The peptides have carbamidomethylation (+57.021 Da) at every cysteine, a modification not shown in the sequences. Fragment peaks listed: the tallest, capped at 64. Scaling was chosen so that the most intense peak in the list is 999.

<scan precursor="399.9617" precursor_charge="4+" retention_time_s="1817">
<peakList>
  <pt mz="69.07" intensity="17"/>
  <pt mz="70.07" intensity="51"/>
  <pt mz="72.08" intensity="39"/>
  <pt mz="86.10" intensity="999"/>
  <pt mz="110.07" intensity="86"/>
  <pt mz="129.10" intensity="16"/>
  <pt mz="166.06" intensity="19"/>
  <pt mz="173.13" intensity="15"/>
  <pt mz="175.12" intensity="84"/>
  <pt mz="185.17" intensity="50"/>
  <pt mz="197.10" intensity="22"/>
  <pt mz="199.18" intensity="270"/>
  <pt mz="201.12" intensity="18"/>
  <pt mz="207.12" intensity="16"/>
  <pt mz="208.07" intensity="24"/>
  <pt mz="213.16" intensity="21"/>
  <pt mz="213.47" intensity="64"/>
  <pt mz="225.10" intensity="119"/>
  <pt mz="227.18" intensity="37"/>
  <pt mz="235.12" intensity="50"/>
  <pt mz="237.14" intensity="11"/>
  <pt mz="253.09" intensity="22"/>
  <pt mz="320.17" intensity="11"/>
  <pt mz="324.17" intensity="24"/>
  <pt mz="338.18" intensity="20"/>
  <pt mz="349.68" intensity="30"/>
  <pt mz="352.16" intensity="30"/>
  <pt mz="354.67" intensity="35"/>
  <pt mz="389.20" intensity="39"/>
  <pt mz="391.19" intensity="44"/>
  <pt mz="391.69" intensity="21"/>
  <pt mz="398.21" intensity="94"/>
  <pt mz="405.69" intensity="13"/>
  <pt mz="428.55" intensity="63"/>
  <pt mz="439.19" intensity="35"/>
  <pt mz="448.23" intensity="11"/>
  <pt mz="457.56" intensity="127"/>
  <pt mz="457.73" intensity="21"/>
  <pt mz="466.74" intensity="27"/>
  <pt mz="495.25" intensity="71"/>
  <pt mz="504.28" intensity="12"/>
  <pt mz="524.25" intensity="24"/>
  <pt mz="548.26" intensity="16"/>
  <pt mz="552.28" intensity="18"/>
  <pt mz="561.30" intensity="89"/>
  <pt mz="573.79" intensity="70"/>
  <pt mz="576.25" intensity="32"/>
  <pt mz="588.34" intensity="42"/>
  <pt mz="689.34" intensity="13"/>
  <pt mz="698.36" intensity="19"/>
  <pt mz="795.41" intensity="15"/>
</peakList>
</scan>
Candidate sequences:
  LISHVDHPHGLTDR: confident
Modifications: none; Chemical formula: C69H109N23O21; Calculated mass: 1595.8168 Da; Precursor error: +0.5 ppm; Explained intensity: 87%; Organism: Cryptococcus neoformans; Measured neutral mass: 1595.818 Da
Assigned peaks:
- Imm-P, 70.07
- Imm-V, 72.08
- Imm-L/I, 86.10
- Imm-H, 110.07
- internal IS-CO, 173.13
- y1, 175.12
- internal SH-CO, 197.10
- a2, 199.18
- internal IS, 201.12
- internal HP-CO, 207.12
- internal SH, 225.10
- b2, 227.18
- internal HP, 235.12
- internal HV, 237.14
- internal DH, 253.09
- internal ISH-H2O, 320.17
- internal SHV, 324.17
- internal ISH, 338.18
- y6++, 349.68
- internal HVD, 352.16
- y7-H2O++, 389.20
- y3, 391.19
- y7++, 398.21
- y11+++, 428.55
- internal SHVD, 439.19
- y12+++, 457.56
- y8-H2O++, 457.73
- y8++, 466.74
- y13+++, 495.25
- y4, 504.28
- y9++, 524.25
- y5, 561.30
- y10++, 573.79
- y6, 698.36
- y7, 795.41

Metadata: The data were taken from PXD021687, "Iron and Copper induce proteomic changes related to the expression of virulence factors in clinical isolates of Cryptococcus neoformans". Organism(s): Cryptococcus neoformans VNI. Recorded for this sample: strain: clinical isolate 2807 (VNI); material: cytoplasmic protein extract of yeast cells; medium: minimal medium. Proteins were cut into peptides with trypsin. The instrument was Q Exactive HF.